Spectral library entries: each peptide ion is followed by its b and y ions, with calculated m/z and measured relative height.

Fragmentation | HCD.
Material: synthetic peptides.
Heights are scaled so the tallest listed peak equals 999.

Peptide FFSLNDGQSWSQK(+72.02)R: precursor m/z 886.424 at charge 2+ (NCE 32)
[1477.7030:457] "y12"
[1397.6121:13] "b12"
[1390.6710:135] "y11"
[1277.5869:999] "y10"
[1163.5439:583] "y9"
[1048.5171:796] "y8"
[996.4421:9] "b9"
[991.4955:252] "y7"
[909.4101:4] "b8"
[863.4370:838] "y6"
[799.3677:4] "b13++"
[776.4050:354] "y5"
[724.3301:18] "b6"
[639.2971:34] "y10++"
[609.3031:69] "b5"
[590.3256:745] "y4"
[524.7621:9] "y8++"
[503.2936:189] "y3"
[496.2514:2] "y7++"
[382.1761:630] "b3"
[375.2350:225] "y2"
[295.1441:719] "b2"
[175.1190:580] "y1"

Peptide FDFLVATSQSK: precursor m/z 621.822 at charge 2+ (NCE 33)
[1095.5681:81] "y10"
[980.5411:214] "y9"
[833.4727:325] "y8"
[720.3887:999] "y7"
[622.3235:332] "b5"
[621.3203:971] "y6"
[550.2831:350] "y5"
[523.2551:96] "b4"
[449.2354:310] "y4"
[410.1711:616] "b3"
[362.2034:94] "y3"
[263.1026:820] "b2"
[234.1448:143] "y2"
[147.1128:110] "y1"

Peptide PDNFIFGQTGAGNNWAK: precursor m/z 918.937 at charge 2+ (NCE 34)
[1624.7866:55] "y15"
[1510.7438:53] "y14"
[1363.6753:176] "y13"
[1250.5913:637] "y12"
[1103.5228:429] "y11"
[817.3951:256] "y8"
[760.3737:148] "y7"
[689.3365:291] "y6"
[632.3151:90] "y5"
[587.2824:141] "b5"
[518.2722:127] "y4"
[474.1983:748] "b4"
[404.2292:83] "y3"
[327.1299:999] "b3"
[218.1499:156] "y2"
[213.0870:313] "b2"
[147.1128:225] "y1"

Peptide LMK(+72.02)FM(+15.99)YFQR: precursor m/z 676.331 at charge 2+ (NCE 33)
[1238.5697:112] "y8"
[1107.5292:563] "y7"
[907.4131:999] "y6"
[760.3447:515] "y5"
[613.3093:341] "y4"
[554.2682:183] "y7++"
[454.2102:66] "y6++"
[450.2459:227] "y3"
[445.2479:332] "b3"
[303.1775:163] "y2"
[245.1318:98] "b2"
[175.1190:459] "y1"

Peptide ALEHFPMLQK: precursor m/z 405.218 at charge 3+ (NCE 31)
[900.4760:64] "y7"
[826.3916:70] "b7"
[763.4171:823] "y6"
[695.3511:39] "b6"
[616.3487:902] "y5"
[598.2984:364] "b5"
[571.8050:366] "y9++"
[534.2708:32] "b9++"
[519.2960:141] "y4"
[515.2629:634] "y8++"
[470.2415:230] "b8++"
[450.7416:697] "y7++"
[388.2554:372] "y3"
[308.6780:577] "y5++"
[275.1714:883] "y2"
[226.1186:266] "b4++"
[185.1284:420] "b2"
[147.1128:999] "y1"

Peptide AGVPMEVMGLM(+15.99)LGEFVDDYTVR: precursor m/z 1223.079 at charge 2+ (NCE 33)
[1860.8871:73] "y16"
[1761.8186:154] "y15"
[1630.7781:312] "y14"
[1573.7567:75] "y13"
[1460.6726:236] "y12"
[1313.6372:528] "y11"
[1200.5531:999] "y10"
[1143.5317:168] "y9"
[1109.5151:50] "y19++"
[1014.4891:388] "y8"
[985.4846:33] "b10"
[881.4130:21] "y15++"
[872.4005:46] "b9"
[867.4207:189] "y7"
[815.3790:40] "b8"
[787.3820:43] "y13++"
[768.3522:297] "y6"
[684.3385:117] "b7"
[653.3253:679] "y5"
[585.2701:258] "b6"
[538.2984:837] "y4"
[456.2275:40] "b5"
[375.2350:136] "y3"
[325.1870:61] "b4"
[274.1874:117] "y2"
[228.1343:121] "b3"
[175.1190:399] "y1"

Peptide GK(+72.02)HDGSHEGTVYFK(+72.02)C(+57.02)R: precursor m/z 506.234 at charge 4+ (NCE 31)
[1177.5232:143] "b11"
[1078.4548:47] "b10"
[977.4072:48] "b9"
[920.3857:39] "b8"
[845.3975:47] "y5"
[844.3892:28] "b14++"
[791.3431:106] "b7"
[682.3341:27] "y4"
[670.7969:594] "b12++"
[654.2842:41] "b6"
[589.2653:999] "b11++"
[567.2521:122] "b5"
[563.2619:65] "b14+++"
[551.7711:17] "y8++"
[539.7311:664] "b10++"
[510.2307:321] "b4"
[489.2072:731] "b9++"
[485.8943:49] "y11+++"
[460.6965:319] "b8++"
[396.1752:75] "b7++"
[395.2037:72] "b3"
[360.1565:122] "b10+++"
[349.1760:368] "y7+++"
[341.6707:108] "y4++"
[258.1448:327] "b2"
[175.1190:589] "y1"

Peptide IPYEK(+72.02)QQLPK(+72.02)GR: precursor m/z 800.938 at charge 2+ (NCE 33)
[1487.7853:82] "y11"
[1390.7325:342] "y10"
[1227.6692:341] "y9"
[1098.6266:366] "y8"
[1072.5674:33] "b8"
[959.4833:138] "b7"
[898.5105:388] "y7"
[831.4247:39] "b6"
[770.4519:309] "y6"
[744.3963:333] "y11++"
[703.3661:55] "b5"
[642.3933:300] "y5"
[549.8170:25] "y8++"
[529.3093:999] "y4"
[503.2500:77] "b4"
[432.2565:47] "y3"
[374.2074:61] "b3"
[232.1404:114] "y2"
[211.1441:172] "b2"
[175.1190:216] "y1"